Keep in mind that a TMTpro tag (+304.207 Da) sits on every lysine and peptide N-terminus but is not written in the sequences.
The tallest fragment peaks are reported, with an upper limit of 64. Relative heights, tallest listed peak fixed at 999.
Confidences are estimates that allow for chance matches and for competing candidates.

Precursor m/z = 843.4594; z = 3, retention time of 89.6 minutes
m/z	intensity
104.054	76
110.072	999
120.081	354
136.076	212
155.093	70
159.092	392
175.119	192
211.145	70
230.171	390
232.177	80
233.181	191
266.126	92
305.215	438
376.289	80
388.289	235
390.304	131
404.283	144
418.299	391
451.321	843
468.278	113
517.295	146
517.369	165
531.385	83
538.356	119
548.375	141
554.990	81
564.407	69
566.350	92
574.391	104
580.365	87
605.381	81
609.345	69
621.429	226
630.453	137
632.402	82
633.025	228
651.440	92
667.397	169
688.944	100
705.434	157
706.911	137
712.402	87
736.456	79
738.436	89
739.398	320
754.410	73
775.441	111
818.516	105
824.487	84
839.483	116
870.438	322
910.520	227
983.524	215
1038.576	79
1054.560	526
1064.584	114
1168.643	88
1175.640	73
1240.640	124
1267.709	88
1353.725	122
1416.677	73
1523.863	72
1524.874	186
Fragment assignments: 451.321 = y1 | 580.365 = y2 | 667.397 = y3 | 738.436 = y4 | 839.483 = y5 | 910.520 = y6 | 1038.576 = y7 | 1175.640 = y8 | 468.278 = b1 | 739.398 = b4 | 870.438 = b5 | 983.524 = b6 | 1054.560 = b7 | 1240.640 = b8 | 1353.725 = b9 | 266.126 = internal-HQ | 104.054 = imm(M) | 110.072 = imm(H) | 136.076 = imm(Y) | 159.092 = imm(W) | 305.215 = cleaved tag
Candidate: YVGDMLAWLHQATASEK
P(correct): 0.99
Lower-ranked matches: none
PTMs: only the fixed ones
Molecular formula: C102[13C]14H180N24[15N]4O32S
Precursor mass error: +6.9 ppm
Intensity explained: 49%
Bonds covered: 14 of 16
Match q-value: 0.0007
Source protein: Conserved oligomeric Golgi complex subunit 6 (Cog6, Q8R3I3)
Position in protein: 307-323
Species: Mus musculus
Observed mass: 2527.356 Da
Stretches of unproven order: V2-D4

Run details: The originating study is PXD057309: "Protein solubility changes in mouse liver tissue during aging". organism=Mus musculus. The protein sample was treated with trypsin for digestion. Mass spectrometer Orbitrap Exploris 480, fragmentation HCD.